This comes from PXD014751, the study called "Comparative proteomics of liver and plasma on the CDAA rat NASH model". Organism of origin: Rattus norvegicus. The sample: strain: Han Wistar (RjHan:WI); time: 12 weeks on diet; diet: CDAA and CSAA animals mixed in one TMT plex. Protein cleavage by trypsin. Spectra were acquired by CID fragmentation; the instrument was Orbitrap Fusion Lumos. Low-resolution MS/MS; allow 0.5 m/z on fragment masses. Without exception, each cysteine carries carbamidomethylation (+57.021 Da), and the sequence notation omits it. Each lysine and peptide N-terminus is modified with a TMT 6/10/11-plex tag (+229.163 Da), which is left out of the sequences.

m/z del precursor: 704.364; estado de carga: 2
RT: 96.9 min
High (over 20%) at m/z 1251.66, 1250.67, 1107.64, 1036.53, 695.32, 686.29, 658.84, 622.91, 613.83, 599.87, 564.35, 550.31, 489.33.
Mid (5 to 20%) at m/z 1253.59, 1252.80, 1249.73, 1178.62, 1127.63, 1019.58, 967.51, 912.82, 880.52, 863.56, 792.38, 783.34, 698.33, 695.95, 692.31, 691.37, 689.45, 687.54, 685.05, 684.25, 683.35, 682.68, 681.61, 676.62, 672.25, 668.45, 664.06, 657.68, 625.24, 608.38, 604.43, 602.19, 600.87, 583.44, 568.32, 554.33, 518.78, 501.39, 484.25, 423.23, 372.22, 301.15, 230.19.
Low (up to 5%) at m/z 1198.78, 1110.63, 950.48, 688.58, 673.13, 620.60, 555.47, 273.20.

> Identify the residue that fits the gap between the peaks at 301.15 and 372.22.
Subtraction gives 71.07, which matches the residue mass of alanine (A) (71.04).

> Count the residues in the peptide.
11 residues in total.

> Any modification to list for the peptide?
Negative.

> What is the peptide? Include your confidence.
1. AAPRPSASCVY - very strong

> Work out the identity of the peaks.
273.20 is a1 | 301.15 is b1 | 372.22 is b2 | 423.23 is y3-H2O | 518.78 is y9^2 | 554.33 is y10^2 | 564.35 is b9^2 | 608.38 is b4-NH3 | 613.83 is b10^2 | 625.24 is b4 | 686.29 is y6 | 695.32 is parent-H2O^2 | 783.34 is y7 | 792.38 is b6-NH3 | 863.56 is b7-NH3 | 880.52 is b7 | 950.48 is b8-NH3 | 967.51 is b8 | 1019.58 is y9-NH3 | 1036.53 is y9 | 1107.64 is y10 | 1110.63 is b9-NH3 | 1127.63 is b9

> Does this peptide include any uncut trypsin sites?
No missed sites.

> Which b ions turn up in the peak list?
b1, b2, b4, b7, b8, b9 and b10.

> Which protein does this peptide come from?
Vitamin K-dependent gamma-carboxylase (Ggcx, O88496), residues 335 to 345.